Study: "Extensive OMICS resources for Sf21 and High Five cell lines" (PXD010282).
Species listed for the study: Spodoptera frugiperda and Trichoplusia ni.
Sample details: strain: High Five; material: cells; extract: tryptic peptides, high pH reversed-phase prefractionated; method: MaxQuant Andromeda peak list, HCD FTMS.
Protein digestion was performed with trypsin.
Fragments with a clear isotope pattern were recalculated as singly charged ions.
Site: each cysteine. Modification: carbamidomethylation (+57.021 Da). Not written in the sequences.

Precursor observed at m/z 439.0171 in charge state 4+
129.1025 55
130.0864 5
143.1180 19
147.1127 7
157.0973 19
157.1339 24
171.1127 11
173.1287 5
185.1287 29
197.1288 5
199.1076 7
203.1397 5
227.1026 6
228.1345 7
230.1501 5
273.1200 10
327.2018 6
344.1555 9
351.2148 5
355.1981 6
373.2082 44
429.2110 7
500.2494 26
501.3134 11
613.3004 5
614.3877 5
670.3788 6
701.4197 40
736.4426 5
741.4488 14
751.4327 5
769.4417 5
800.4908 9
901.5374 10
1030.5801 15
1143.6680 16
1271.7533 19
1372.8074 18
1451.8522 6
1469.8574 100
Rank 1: LAVPTKLETVSIKPEK
Chance of being right: 99%
Modifications: none; Mass error: -0.2 ppm; Share of listed intensity explained: 79%; Cleavages seen: 12 of 15; Organism: Trichoplusia ni; Order taken from the database: L1-A2, I12-K13, P14-E15
Annotated peaks: 1469.86 y13+, 129.10 y1-H2O+, 373.21 y3+, 701.42 y6+, 185.13 b2+, 157.13 a2+, 143.12 internal AV-CO, 1271.75 y11+, 1372.81 y12+, 1143.67 y10+, 1030.58 y9+, 171.11 internal AV, 901.54 y8+, 800.49 y7+, 199.11 internal PT, 147.11 y1+, 670.38 internal PTKLET, 327.20 internal PTK, 355.20 y3-H2O+, 227.10 internal PE, 1451.85 y13-H2O+, 351.21 y6++, 197.13 internal VP, 230.15 internal TK, 614.39 y5+, 130.09 y1-NH3+